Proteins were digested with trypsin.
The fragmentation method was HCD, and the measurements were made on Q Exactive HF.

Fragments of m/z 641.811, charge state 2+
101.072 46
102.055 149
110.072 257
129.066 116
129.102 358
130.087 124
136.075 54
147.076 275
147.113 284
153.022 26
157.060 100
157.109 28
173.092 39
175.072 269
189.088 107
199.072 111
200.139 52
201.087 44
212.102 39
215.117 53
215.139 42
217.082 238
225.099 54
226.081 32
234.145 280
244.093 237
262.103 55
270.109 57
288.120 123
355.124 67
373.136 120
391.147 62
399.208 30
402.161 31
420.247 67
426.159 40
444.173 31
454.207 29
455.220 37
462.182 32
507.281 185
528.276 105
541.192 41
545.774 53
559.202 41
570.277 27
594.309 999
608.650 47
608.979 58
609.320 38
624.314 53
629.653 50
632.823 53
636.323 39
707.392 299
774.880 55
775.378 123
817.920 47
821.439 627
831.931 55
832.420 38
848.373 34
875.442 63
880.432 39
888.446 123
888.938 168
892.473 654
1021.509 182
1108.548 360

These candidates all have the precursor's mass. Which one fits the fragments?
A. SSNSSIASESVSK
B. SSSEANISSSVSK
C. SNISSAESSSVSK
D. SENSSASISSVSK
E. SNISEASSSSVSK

The answer is B. The counts of b and y ions that match are 6 for A, 14 for B, 5 for C, 6 for D and 5 for E.

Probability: 0.99
Peak identities: E immonium = 102.055, y1-H2O = 129.102, y1-NH3 = 130.087, a2 = 147.076, y1 = 147.113, b2-H2O = 157.060, internal EA-CO = 173.092, b2 = 175.072, internal SE-CO = 189.088, internal SE-H2O = 199.072, internal EA = 201.087, internal SE = 217.082, y2 = 234.145, b3-H2O = 244.093, b3 = 262.103, internal SEA-H2O = 270.109, internal SEA = 288.120, b4-H2O = 373.136, b4 = 391.147, internal SEAN = 402.161, y4 = 420.247, b5-H2O = 444.173, b5 = 462.182, y5 = 507.281, y11-H2O 2+ = 545.774, b6-NH3 = 559.202, y6 = 594.309, y7 = 707.392, y8 = 821.439, y9-NH3 = 875.442, y9 = 892.473, y10 = 1021.509, y11 = 1108.548